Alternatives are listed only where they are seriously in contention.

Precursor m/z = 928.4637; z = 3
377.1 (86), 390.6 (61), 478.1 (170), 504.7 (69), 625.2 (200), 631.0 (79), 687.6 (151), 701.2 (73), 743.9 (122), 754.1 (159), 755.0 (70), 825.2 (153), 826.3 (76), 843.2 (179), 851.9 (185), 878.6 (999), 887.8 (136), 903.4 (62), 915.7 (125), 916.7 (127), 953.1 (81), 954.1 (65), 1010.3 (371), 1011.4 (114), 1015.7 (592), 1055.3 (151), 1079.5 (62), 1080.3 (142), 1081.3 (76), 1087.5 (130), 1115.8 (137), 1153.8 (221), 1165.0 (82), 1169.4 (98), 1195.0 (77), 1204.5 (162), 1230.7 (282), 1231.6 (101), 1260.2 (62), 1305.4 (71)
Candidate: [TMT6plex]-IDNEPAYLDILDTAGQAEFTAMR
Estimated confidence: 0.90
Next best: nothing close
Mods: a TMT 6/10/11-plex tag on the N-terminus | Theoretical neutral mass: 2782.3687 Da | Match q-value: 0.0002 | Taxon: Mus musculus
What each peak is: 377.1 = y3; 478.1 = y4; 625.2 = y5; 754.1 = y6; 825.2 = y7; 1010.3 = y9; 701.2 = b4; 743.9 = b11²⁺; 851.9 = b13²⁺; 887.8 = b14²⁺; 915.7 = b15²⁺; 1015.7 = b17²⁺; 1080.3 = b18²⁺; 1153.8 = b19²⁺; 1204.5 = b20²⁺; 878.6 = b14-H2O²⁺; 1195.0 = b20-H2O²⁺; 1230.7 = b21-H2O²⁺; 755.0 = y6+i; 826.3 = y7+i; 1011.4 = y9+i

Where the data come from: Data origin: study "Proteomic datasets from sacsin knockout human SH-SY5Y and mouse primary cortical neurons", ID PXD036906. The sample derives from Mus musculus. The digesting enzyme was trypsin. The method of fragmentation was CID. The fragment scans are low resolution (about ±0.5 m/z).